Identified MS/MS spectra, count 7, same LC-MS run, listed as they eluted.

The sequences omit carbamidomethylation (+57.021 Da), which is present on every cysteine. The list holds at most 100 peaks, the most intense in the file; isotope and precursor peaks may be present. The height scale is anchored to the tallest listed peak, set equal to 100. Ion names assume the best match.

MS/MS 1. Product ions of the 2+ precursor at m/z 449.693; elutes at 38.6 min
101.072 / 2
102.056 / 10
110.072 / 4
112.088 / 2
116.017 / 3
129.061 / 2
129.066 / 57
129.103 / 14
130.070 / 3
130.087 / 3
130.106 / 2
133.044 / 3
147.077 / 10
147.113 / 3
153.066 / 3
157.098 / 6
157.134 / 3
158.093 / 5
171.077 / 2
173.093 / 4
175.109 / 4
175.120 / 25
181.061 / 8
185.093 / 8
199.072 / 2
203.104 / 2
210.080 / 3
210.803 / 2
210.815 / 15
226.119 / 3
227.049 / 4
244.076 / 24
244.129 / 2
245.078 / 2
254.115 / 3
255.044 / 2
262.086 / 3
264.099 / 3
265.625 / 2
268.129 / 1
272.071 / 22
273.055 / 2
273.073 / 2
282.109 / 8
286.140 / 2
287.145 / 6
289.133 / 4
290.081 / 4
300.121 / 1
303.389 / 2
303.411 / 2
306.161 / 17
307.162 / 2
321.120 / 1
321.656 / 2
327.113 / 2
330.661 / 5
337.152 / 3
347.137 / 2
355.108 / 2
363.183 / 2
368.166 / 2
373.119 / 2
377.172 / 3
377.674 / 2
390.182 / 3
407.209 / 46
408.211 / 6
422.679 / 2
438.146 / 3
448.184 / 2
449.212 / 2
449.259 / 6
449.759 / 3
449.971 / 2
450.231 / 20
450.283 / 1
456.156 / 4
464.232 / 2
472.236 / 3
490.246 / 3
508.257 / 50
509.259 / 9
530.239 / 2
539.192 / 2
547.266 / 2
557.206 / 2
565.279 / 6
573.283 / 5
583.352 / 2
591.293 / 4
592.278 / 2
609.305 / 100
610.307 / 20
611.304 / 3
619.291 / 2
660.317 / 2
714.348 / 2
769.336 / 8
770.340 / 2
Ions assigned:
175.12: y(1) +R
306.16: y(2) +M
407.21: y(3) +T
508.26: y(4) +T
609.31: y(5) +T
769.34: y(6) +C
290.08: b(2) +EC
158.09: y(1)-17
289.13: y(2)-17
390.18: y(3)-17
490.25: y(4)-18
591.29: y(5)-18
592.28: y(5)-17
272.07: b(2)-18
373.12: b(3)-18
102.06: a(1)
262.09: a(2)
175.11: int. TT-28
185.09: int. TT-18
203.10: int. TT
112.09: R-17 immonium
133.04: C(cam) immonium
273.07: b(2)-18 M+1
307.16: y(2) M+1
408.21: y(3) M+1
509.26: y(4) M+1
610.31: y(5) M+1
770.34: y(6) M+1
ID: ECTTTMR
Probability correct: 0.99

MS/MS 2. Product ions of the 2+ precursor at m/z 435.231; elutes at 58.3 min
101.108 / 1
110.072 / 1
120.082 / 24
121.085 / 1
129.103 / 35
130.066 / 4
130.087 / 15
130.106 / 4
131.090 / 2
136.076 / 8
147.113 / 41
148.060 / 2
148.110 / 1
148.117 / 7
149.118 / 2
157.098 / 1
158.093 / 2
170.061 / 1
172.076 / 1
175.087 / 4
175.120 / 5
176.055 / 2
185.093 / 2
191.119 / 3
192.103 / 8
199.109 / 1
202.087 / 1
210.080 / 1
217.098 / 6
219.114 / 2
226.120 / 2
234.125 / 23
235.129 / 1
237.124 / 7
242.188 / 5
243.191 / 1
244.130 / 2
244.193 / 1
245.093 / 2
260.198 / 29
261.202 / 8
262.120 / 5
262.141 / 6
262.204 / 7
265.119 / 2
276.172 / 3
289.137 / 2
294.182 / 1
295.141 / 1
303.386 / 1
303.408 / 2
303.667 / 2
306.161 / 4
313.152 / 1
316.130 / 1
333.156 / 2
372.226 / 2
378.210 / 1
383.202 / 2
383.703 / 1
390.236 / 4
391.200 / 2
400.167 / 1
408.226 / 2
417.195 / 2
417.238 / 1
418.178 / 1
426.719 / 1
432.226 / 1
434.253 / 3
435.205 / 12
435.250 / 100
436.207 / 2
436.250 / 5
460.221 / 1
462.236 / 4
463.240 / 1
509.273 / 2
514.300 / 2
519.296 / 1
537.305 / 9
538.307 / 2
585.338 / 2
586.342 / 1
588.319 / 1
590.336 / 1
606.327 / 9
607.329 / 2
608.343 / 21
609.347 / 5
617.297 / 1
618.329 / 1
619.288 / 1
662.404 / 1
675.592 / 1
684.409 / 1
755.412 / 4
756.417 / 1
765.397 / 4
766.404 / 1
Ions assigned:
147.11: y(1) +K
262.14: y(2) +D
390.24: y(3) +K
537.31: y(4) +F
608.34: y(5) +A
755.41: y(6) +F
378.21: y(6)^2+
262.12: b(2) +NF
333.16: b(3) +A
129.10: y(1)-18
130.09: y(1)-17
244.13: y(2)-18
372.23: y(3)-18
519.30: y(4)-18
590.34: y(5)-18
245.09: b(2)-17
316.13: b(3)-17
234.13: a(2)
426.72: prec-17^2+
191.12: int. FA-28
219.11: int. FA
276.17: int. FK
391.20: int. FKD
462.24: int. AFKD
101.11: K immonium
120.08: F immonium
121.09: F immonium M+1
130.11: y(1)-18 M+1
131.09: y(1)-17 M+1
148.12: y(1) M+1
235.13: a(2) M+1
463.24: int. AFKD M+1
538.31: y(4) M+1
609.35: y(5) M+1
756.42: y(6) M+1
ID: NFAFKDK
Probability correct: 0.99

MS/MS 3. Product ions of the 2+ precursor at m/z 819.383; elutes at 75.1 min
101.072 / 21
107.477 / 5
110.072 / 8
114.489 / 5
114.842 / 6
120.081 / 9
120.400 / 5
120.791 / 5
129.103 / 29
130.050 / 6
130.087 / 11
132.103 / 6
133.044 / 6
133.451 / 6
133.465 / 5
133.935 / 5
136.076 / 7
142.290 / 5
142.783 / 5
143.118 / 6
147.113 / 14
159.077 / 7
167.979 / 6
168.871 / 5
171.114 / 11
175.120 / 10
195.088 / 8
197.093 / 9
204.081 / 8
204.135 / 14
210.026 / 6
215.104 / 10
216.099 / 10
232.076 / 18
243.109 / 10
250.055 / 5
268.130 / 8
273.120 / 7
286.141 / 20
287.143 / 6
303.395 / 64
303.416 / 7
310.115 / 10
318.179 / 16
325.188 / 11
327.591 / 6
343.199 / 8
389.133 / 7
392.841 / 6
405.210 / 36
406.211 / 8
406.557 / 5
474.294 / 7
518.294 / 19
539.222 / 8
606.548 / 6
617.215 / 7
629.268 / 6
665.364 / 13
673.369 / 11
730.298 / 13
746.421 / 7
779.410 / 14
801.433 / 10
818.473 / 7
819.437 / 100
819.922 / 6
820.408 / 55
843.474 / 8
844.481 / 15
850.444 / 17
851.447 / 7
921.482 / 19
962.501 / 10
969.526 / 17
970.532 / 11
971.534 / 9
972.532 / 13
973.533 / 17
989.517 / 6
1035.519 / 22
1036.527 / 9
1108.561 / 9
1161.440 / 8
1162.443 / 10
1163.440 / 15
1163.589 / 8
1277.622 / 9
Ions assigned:
147.11: y(1) +K
204.14: y(2) +G
318.18: y(3) +N
405.21: y(4) +S
518.29: y(5) +L
665.36: y(6) +F
779.41: y(7) +N
850.44: y(8) +A
921.48: y(9) +A
1035.52: y(10) +N
1163.59: y(11) +Q
1277.62: y(12) +N
232.08: b(2) +AC
129.10: y(1)-18
130.09: y(1)-17
204.08: a(2)
101.07: Q immonium
120.08: F immonium
133.04: C(cam) immonium
406.21: y(4) M+1
851.45: y(8) M+1
1036.53: y(10) M+1
ID: ACQNQNAANFLSNGK picked at isotope +1
Probability correct: 0.99

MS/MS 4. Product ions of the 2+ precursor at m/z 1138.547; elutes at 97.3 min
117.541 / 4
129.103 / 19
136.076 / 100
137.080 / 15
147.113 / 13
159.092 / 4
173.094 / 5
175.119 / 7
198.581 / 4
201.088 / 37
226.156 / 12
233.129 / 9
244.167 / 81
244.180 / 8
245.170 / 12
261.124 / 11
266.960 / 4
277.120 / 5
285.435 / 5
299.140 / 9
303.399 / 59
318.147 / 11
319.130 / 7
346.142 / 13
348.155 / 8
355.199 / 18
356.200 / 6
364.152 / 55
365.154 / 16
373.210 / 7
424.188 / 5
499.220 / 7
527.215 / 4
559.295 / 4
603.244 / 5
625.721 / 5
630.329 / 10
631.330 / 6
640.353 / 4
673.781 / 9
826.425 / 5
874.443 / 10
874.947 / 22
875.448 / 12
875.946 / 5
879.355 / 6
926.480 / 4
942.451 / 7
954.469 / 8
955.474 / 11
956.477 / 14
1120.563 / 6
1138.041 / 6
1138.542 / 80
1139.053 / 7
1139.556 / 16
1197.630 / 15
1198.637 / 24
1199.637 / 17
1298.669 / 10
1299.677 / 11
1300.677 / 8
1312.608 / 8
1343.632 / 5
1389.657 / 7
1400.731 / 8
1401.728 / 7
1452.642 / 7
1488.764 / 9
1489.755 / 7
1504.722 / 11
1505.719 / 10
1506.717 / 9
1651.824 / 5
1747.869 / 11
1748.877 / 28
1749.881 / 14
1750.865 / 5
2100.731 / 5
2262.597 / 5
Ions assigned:
147.11: y(1) +K
244.17: y(2) +P
373.21: y(3) +E
559.30: y(4) +W
630.33: y(5) +A
1197.63: y(10)
1298.67: y(11) +T
955.47: y(16)^2+
201.09: b(2) +EA
364.15: b(3) +Y
527.22: b(4) +Y
129.10: y(1)-18
226.16: y(2)-18
355.20: y(3)-18
346.14: b(3)-18
173.09: a(2)
499.22: a(4)
233.13: int. YP-28
261.12: int. YP
348.16: int. PYS
424.19: int. YYP
136.08: Y immonium
159.09: W immonium
137.08: Y immonium M+1
245.17: y(2) M+1
356.20: y(3)-18 M+1
365.15: b(3) M+1
631.33: y(5) M+1
1198.64: y(10) M+1
1199.64: y(10) M+2
1299.68: y(11) M+1
1300.68: y(11) M+2
ID: EAYYPYSTTPNKVEAWEPK picked at isotope +3
Probability correct: 0.95

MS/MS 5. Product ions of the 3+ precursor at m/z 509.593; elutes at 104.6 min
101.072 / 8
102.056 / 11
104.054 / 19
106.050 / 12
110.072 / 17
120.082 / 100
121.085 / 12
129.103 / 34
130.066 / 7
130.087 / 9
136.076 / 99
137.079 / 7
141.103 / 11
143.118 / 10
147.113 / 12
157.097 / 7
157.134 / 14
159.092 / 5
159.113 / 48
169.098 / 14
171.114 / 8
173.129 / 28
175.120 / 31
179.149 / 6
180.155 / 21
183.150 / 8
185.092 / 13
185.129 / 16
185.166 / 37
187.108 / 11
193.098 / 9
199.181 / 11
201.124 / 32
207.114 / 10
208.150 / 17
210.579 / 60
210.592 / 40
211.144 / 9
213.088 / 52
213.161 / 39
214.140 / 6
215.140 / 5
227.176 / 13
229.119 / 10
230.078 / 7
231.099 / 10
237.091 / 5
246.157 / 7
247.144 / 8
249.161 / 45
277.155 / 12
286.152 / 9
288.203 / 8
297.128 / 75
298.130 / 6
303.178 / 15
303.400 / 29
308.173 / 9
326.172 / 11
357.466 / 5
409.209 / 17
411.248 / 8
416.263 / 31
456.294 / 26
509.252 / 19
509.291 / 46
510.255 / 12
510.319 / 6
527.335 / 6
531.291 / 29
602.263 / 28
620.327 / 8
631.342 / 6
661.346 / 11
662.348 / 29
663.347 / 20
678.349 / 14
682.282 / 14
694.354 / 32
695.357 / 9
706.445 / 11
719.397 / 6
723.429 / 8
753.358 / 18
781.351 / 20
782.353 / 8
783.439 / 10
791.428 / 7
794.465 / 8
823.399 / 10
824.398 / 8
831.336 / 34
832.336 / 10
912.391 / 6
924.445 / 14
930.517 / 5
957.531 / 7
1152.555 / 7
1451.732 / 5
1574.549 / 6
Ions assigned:
175.12: y(1) +R
303.18: y(2) +Q
416.26: y(3) +I
531.29: y(4) +D
694.35: y(5) +Y
823.40: y(6) +E
924.45: y(7) +T
1152.56: y(9) +DI
277.16: b(2) +YI
286.15: y(2)-17
249.16: a(2)
101.07: Q immonium
102.06: E immonium
136.08: Y immonium
137.08: Y immonium M+1
695.36: y(5) M+1
824.40: y(6) M+1
ID: YIPDITEYDIQR picked at isotope +1
Probability correct: 0.99

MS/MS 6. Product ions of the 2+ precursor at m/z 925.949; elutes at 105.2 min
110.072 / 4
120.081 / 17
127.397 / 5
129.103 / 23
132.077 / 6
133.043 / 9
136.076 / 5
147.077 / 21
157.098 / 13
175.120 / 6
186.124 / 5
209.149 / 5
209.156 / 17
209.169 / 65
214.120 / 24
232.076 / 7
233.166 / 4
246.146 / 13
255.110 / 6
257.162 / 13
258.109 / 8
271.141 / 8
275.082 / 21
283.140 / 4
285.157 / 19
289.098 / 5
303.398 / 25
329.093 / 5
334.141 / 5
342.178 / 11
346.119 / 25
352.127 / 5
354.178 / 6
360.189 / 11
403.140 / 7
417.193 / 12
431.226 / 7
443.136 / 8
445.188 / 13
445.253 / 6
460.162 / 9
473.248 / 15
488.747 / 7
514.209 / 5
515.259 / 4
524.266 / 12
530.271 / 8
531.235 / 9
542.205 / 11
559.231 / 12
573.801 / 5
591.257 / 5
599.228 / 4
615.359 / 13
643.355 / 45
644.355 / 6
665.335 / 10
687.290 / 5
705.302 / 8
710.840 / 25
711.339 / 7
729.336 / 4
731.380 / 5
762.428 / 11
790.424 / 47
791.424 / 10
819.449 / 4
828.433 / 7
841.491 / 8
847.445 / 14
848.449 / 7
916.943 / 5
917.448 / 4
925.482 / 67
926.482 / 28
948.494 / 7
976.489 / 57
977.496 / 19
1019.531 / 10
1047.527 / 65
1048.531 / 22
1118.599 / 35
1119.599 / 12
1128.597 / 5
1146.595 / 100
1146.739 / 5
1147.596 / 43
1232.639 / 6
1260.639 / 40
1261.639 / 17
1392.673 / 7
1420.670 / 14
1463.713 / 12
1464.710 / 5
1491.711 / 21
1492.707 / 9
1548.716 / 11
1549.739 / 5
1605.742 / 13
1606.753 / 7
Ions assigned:
147.08: y(2) +GA
246.15: y(3) +V
360.19: y(5) +GG
431.23: y(6) +A
591.26: y(7) +C
705.30: y(8) +N
473.25: b(5)
530.27: b(6) +G
643.36: b(7) +L
790.42: b(8) +F
847.45: b(9) +G
976.49: b(10) +E
488.75: b(10)^2+
1047.53: b(11) +A
524.27: b(11)^2+
1146.60: b(12) +V
573.80: b(12)^2+
1260.64: b(13) +N
1420.67: b(14) +C
710.84: b(14)^2+
1491.71: b(15) +A
1548.72: b(16) +G
1605.74: b(17) +G
285.16: y(4)-18
515.26: b(11)-18^2+
445.25: a(5)
615.36: a(7)
762.43: a(8)
819.45: a(9)
948.49: a(10)
1019.53: a(11)
1118.60: a(12)
1232.64: a(13)
1392.67: a(14)
1463.71: a(15)
916.94: prec-18^2+
129.10: int. GV-28
157.10: int. GV
186.12: int. VN-28
214.12: int. VN
232.08: int. CA
258.11: int. GEA
271.14: int. GGVG
275.08: int. NC
289.10: int. CAG
334.14: int. FGE
346.12: int. NCA
403.14: int. NCAG
445.19: int. AVNC
120.08: F immonium
133.04: C(cam) immonium
644.36: b(7) M+1
711.34: b(14)^2+ M+1
791.42: b(8) M+1
848.45: b(9) M+1
917.45: prec-18^2+ M+1
977.50: b(10) M+1
1048.53: b(11) M+1
1119.60: a(12) M+1
1147.60: b(12) M+1
1261.64: b(13) M+1
1464.71: a(15) M+1
1492.71: b(15) M+1
1606.75: b(17) M+1
ID: RGTSAGLFGEAVNCAGGVGA
Probability correct: 0.99

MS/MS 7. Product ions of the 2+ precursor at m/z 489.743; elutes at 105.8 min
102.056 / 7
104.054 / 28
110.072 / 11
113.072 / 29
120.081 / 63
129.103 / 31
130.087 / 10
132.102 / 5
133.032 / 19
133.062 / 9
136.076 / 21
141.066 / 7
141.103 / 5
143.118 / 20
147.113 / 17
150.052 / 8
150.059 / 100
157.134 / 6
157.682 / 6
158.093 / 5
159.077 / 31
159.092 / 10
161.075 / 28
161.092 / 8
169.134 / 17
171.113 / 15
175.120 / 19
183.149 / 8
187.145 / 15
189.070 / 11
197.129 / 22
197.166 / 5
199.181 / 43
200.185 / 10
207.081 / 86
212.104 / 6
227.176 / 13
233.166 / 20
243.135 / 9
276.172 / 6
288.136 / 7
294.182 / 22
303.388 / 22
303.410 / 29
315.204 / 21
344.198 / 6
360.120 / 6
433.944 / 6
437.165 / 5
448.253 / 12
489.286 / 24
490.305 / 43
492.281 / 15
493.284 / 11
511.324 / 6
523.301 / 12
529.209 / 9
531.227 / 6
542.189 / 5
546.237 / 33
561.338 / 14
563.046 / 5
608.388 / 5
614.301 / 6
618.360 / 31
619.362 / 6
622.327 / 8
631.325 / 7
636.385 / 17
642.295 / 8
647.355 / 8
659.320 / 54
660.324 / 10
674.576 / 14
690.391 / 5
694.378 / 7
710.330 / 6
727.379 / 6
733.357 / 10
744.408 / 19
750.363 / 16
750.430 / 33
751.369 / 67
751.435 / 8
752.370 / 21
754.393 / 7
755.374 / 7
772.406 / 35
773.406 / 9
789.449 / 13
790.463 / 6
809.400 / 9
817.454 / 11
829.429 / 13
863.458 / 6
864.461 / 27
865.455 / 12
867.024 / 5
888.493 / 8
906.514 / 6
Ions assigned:
150.06: y(1) +M
207.08: y(2) +G
546.24: b(5)
659.32: b(6) +L
772.41: b(7) +L
829.43: b(8) +G
189.07: y(2)-18
529.21: b(5)-17
642.30: b(6)-17
754.39: b(7)-18
755.37: b(7)-17
631.33: a(6)
744.41: a(7)
104.05: M immonium
660.32: b(6) M+1
773.41: b(7) M+1
ID: KGMNDLLGM
Probability correct: 0.98

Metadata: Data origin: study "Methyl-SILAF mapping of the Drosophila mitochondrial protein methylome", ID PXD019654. In terms of species, the sample is from Drosophila melanogaster. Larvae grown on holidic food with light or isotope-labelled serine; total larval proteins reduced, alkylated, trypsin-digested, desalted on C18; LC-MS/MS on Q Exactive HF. Enzyme: trypsin. The experiment used HCD for fragmentation.